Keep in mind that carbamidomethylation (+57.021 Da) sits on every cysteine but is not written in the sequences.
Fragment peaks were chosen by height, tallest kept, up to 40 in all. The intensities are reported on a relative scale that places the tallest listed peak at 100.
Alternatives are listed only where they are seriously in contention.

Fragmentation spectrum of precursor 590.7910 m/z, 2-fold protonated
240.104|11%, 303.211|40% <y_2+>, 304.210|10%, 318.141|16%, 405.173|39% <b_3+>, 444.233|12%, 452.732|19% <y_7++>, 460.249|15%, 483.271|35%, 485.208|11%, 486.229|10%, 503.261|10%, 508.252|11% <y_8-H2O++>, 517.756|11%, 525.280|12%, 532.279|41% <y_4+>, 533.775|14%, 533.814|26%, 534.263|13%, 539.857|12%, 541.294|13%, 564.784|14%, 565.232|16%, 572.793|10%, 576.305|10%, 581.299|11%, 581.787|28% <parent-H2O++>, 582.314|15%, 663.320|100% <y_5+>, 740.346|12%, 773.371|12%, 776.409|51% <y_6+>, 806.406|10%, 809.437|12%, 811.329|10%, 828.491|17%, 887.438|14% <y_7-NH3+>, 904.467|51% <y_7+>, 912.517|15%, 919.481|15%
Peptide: FEQLMNDKR
ID confidence: 0.99
Molecular formula: C50H81N15O16S
Theoretical neutral mass: 1179.5706 Da
Explained intensity: 49%
Cleavages seen: 5 of 8
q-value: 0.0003
Residues whose order the peaks leave open: F1-E2, N6-D7, K8-R9

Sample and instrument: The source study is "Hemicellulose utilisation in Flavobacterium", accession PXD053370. The sample under study is from Flavobacterium sp. F52. Sample details: strain: DSM2064 (UW101); material: whole cells; medium: minimal A medium with xyloglucan. The digesting enzyme was trypsin. Which instrument? Orbitrap Fusion.